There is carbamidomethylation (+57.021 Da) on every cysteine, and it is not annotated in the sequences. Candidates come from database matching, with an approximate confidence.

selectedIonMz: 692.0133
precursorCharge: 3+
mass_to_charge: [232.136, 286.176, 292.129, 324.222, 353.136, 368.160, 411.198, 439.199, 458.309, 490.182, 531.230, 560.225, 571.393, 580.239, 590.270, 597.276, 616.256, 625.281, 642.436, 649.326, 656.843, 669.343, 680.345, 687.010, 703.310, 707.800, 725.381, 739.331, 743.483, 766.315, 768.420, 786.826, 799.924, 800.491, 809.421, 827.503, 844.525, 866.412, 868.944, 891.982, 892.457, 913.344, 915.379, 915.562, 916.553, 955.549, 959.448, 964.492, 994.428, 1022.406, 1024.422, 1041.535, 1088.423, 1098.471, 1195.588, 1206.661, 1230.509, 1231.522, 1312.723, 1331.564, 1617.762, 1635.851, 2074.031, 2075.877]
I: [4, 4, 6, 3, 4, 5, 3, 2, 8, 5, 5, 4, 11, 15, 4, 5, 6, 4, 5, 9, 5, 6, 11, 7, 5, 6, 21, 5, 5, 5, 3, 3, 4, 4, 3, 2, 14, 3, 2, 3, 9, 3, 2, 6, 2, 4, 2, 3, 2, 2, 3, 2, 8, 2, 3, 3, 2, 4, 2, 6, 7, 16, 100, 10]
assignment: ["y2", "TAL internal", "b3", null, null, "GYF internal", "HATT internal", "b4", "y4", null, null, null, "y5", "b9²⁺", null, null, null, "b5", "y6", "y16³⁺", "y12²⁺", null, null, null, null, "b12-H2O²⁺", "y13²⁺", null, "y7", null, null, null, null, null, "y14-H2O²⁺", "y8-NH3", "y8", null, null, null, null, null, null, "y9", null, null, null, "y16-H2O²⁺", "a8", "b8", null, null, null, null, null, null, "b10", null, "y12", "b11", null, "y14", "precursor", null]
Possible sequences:
1. AGYFWHMEHATTALLLGR	99%
Bonds covered: 13 of 17 | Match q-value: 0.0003 | Observed mass: 2073.018 Da

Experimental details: Organism(s): Mus musculus. The enzyme used for digestion was trypsin. The instrument in this experiment was timsTOF Pro. Fragment m/z values are singly charged equivalents where a charge could be assigned, and as recorded otherwise.